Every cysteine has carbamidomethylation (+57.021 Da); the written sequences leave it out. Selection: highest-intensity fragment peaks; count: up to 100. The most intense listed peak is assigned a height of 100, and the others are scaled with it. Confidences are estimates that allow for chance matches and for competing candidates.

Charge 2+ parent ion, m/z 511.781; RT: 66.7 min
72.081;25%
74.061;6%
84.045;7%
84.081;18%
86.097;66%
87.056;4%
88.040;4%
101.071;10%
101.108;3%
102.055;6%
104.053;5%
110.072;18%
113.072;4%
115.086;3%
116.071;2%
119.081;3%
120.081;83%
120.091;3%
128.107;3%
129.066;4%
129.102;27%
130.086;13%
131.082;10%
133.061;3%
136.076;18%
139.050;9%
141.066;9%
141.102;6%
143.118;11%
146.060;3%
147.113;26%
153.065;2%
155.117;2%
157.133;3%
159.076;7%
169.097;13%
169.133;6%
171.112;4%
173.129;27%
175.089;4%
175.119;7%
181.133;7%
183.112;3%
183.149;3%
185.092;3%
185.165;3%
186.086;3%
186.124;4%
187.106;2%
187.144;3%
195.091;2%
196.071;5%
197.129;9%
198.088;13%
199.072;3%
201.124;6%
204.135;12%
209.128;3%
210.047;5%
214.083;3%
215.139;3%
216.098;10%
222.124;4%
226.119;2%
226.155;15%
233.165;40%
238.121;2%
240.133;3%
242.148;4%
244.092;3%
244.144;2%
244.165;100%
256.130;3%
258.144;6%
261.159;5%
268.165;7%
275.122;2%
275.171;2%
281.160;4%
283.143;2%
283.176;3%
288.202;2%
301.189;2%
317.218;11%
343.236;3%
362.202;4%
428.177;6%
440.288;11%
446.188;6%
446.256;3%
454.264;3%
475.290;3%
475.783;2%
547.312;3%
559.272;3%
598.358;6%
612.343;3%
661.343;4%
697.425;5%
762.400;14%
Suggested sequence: FLTNTEIGK (0.99)
Formula: C46H75N11O15 | Intensity explained: 41% | Cleavages seen: 7 of 8 | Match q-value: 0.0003 | Protein's organism: Caenorhabditis elegans | Observed mass: 1021.547 Da | Order taken from the database: F1-L2
Ion assignments:
120.08,Imm-F
86.10,Imm-L/I
233.17,a2
129.10,y1-H2O
147.11,y1
84.08,Imm-K-NH3
762.40,y7
130.09,y1-NH3
204.14,y2
317.22,y3
84.05,Imm-E-H2O
446.19,internal-TNTE
74.06,Imm-T
102.06,Imm-E
261.16,b2
362.20,b3
186.12,y2-H2O
87.06,Imm-N
661.34,y6
547.31,y5
446.26,y4
101.11,Imm-K
187.11,y2-NH3

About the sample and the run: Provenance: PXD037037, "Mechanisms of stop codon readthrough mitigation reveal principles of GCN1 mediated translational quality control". The study's record names Caenorhabditis elegans and Homo sapiens. Proteins were digested with trypsin. Run on Q Exactive HF, fragmented with HCD.